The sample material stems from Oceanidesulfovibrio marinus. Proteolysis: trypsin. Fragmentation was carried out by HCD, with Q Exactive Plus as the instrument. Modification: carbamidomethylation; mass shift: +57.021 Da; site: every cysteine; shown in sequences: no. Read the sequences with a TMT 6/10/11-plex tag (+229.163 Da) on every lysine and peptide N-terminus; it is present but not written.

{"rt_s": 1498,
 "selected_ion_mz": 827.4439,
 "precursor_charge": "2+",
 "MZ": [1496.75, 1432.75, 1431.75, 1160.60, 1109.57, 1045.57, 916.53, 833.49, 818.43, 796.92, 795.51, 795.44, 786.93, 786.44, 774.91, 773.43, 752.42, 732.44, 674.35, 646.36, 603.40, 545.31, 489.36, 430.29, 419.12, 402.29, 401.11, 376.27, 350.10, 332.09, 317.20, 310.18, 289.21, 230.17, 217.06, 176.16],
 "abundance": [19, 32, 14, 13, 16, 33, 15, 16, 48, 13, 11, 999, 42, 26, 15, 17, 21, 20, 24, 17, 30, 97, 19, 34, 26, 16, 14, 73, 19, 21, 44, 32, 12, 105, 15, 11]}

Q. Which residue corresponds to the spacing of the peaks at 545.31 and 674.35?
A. With a residue mass of 129.04, glutamate (E) matches the gap of 129.04.

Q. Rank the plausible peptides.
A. SIDEM[Oxidation]TENLK (prob. 99%)

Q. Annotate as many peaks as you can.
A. 230.17 (whole tag); 289.21 (a_1); 317.20 (b_1); 376.27 (y_1); 402.29 (a_2); 430.29 (b_2); 489.36 (y_2); 545.31 (b_3); 603.40 (y_3); 646.36 (a_4); 674.35 (b_4); 732.44 (y_4); 795.44 (precursor-CH4SO^2+); 818.43 (precursor-H2O^2+); 833.49 (y_5); 916.53 (y_6-CH4SO); 1045.57 (y_7-CH4SO); 1109.57 (y_7); 1160.60 (y_8-CH4SO)

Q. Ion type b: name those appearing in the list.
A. b1, b2, b3 and b4.

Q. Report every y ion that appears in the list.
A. y1, y2, y3, y4, y5 and y7.